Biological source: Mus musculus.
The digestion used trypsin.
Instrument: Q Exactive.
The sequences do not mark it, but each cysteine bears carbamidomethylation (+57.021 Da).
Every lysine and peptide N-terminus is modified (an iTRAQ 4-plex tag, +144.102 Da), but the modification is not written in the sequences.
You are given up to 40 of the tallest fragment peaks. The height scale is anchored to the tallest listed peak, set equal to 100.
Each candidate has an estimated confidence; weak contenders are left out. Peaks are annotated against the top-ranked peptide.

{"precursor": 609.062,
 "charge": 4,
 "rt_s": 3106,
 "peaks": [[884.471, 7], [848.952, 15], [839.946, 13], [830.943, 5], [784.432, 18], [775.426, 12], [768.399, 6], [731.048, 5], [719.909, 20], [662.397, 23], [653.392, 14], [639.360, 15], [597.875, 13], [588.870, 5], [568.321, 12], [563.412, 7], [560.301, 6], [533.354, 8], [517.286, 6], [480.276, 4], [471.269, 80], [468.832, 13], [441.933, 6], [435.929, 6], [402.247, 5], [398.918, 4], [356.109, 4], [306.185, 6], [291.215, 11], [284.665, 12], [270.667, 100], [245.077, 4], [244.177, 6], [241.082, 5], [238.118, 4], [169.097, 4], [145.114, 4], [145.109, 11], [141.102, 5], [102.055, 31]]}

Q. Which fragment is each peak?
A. 102.055 -> E immonium, 141.102 -> internal-PA-CO, 145.109 -> tag ion, 169.097 -> internal-PA, 244.177 -> b1, 245.077 -> internal-ED, 291.215 -> y1, 398.918 -> y6+++, 402.247 -> b3, 441.933 -> y7+++, 468.832 -> y4++, 471.269 -> b4-H3PO4, 480.276 -> y8+++, 533.354 -> y5++, 563.412 -> y2, 568.321 -> b5-H3PO4, 588.870 -> y6-H2O++, 597.875 -> y6++, 639.360 -> b6-H3PO4, 653.392 -> y7-H2O++, 662.397 -> y7++, 719.909 -> y8++, 768.399 -> b7-H3PO4, 775.426 -> y9-H2O++, 784.432 -> y9++, 839.946 -> y10-H2O++, 848.952 -> y10++, 884.471 -> y11++

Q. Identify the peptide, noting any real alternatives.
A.
  VTGS[Phospho]PAEEDEEETKKK	almost certain

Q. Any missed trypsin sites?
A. Missed cleavage count: 2; located after K14 and K15.